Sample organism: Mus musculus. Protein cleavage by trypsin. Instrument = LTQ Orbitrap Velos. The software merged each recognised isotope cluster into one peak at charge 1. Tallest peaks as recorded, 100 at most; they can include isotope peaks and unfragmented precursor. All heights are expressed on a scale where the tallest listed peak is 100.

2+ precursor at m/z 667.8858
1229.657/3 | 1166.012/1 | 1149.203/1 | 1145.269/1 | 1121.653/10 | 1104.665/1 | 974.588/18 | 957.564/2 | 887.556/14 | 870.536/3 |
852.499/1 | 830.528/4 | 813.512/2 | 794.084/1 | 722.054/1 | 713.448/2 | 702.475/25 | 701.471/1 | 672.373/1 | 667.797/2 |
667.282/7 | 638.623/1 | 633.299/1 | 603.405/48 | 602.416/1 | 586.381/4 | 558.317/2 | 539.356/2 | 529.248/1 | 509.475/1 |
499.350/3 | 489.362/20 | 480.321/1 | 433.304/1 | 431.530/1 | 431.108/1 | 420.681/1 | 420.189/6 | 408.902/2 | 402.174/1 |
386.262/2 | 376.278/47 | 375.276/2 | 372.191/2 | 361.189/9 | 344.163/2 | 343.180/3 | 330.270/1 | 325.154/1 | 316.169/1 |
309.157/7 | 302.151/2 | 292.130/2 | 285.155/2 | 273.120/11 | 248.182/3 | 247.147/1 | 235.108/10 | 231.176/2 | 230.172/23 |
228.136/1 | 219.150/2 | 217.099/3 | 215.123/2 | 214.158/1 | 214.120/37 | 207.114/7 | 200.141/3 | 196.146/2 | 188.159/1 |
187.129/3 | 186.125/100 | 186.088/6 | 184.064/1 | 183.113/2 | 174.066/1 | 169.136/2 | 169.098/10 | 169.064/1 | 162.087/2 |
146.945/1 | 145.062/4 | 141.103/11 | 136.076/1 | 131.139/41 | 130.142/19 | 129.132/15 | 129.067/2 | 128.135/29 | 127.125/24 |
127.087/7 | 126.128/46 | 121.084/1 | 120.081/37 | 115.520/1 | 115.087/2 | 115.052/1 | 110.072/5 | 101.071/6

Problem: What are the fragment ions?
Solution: 101.071 [imm Q], 120.081 [imm F], 121.084 [imm F iso1], 126.128 [reporter ion], 127.125 [reporter ion], 128.135 [reporter ion], 129.132 [reporter ion], 130.142 [reporter ion], 131.139 [reporter ion], 145.062 [internal-SG], 186.088 [internal-GQ], 186.125 [a2], 187.129 [a2 iso1], 200.141 [internal-QV-CO], 207.114 [internal-FS-CO], 214.120 [b2], 215.123 [b2 iso1], 217.099 [internal-FS-H2O], 219.150 [internal-VF-CO], 228.136 [internal-QV], 230.172 [tag ion], 231.176 [tag ion iso1], 235.108 [internal-FS], 247.147 [internal-VF], 273.120 [internal-SGQ], 285.155 [internal-GQV], 292.130 [internal-FSG], 343.180 [b3-H2O], 344.163 [b3-NH3], 361.189 [b3], 372.191 [internal-SGQV], 376.278 [y1], 420.189 [internal-FSGQ], 489.362 [y2], 586.381 [y3-NH3], 603.405 [y3], 633.299 [b6], 702.475 [y4], 813.512 [y5-NH3], 830.528 [y5], 870.536 [y6-NH3], 887.556 [y6], 957.564 [y7-NH3], 974.588 [y7], 1121.653 [y8]

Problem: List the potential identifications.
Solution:
1. NVFSGQVNIK[TMT6plex]	99%

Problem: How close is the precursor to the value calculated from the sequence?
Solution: m/z calculated: 667.8851. Resulting error: +1.0 ppm.

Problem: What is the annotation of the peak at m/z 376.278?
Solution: That's y1 at m/z 376.278, in other words the last residue (K), charge 1+.

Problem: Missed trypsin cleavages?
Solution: None present.

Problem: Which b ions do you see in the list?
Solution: b2, b3 and b6.